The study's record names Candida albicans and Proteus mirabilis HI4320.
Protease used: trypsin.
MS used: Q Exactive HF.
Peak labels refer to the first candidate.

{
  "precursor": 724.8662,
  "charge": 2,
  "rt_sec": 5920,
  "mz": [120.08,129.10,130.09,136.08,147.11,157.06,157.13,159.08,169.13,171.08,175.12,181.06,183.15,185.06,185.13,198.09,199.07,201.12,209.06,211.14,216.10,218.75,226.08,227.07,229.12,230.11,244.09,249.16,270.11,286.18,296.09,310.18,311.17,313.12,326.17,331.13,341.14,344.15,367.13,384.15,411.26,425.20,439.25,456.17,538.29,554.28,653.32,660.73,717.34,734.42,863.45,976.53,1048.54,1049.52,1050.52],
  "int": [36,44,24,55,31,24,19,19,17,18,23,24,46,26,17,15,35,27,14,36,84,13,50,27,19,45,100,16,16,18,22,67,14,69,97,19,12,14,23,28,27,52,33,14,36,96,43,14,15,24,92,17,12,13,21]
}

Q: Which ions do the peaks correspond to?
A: 147.11: y_1 +K, 310.18: y_2 +Y, 425.20: y_3 +D, 538.29: y_4 +I, 653.32: y_5 +D, 863.45: y_7 +PI, 244.09: b_2 +NE, 331.13: b_3 +S, 129.10: y_1-H2O, 130.09: y_1-NH3, 226.08: b_2-H2O, 227.07: b_2-NH3, 313.12: b_3-H2O, 384.15: b_4-H2O, 456.17: b_5-NH3, 216.10: a_2, 157.13: int(AL-CO), 159.08: int(SA), 183.15: int(LP-CO), 185.13: int(AL), 201.12: int(ID-CO), 211.14: int(LP), 229.12: int(ID), 230.11: int(SAA), 326.17: int(PID), 439.25: int(LPID), 554.28: int(PIDID), 136.08: imm. Y

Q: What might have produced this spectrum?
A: NESAALPIDIDYK [high]